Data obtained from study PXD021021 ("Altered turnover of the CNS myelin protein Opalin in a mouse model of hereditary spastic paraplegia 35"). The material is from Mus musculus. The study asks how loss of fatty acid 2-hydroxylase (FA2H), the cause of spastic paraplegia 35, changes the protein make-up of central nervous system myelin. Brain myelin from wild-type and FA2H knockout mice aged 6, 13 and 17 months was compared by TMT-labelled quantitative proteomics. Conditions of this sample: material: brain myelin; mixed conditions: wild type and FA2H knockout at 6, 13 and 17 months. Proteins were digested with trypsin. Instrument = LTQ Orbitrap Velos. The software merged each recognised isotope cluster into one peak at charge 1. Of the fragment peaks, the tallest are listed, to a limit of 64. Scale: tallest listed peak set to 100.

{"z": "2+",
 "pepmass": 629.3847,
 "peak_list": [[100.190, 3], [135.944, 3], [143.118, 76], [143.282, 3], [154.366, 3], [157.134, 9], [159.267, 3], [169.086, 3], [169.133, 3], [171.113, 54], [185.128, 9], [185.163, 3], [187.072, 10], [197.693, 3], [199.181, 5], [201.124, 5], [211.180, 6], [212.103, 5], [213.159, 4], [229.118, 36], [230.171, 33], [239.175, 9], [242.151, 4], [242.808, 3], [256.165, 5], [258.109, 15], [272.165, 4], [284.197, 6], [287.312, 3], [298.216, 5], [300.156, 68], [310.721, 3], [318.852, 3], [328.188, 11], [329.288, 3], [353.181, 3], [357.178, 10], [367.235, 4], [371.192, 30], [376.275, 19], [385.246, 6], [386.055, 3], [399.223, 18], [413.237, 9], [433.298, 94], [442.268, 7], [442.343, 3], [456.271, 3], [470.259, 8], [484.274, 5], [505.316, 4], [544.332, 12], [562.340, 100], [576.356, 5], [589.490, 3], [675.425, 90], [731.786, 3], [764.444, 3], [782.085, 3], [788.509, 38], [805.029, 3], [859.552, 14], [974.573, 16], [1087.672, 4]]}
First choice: AVLDALLEGK(tmt)
Confidence: 0.99
PTMs: a TMT 6/10/11-plex tag on K10
Bond coverage: 8 of 9
Observed mass: 1256.755 Da
What each peak is:
562.34	y3
433.30	y2
675.43	y4
143.12	a2
300.16	int. LDA
171.11	b2
788.51	y5
229.12	int. LD
230.17	whole tag
376.28	y1
399.22	b4
974.57	y7
859.55	y6
544.33	y8^2
328.19	int. VLD
187.07	int. DA
185.13	int. AL
157.13	int. AL-CO
413.24	int. LDAL
470.26	b5
442.27	a5
284.20	b3
201.12	int. LD-CO
213.16	int. VL
185.16	int. VL-CO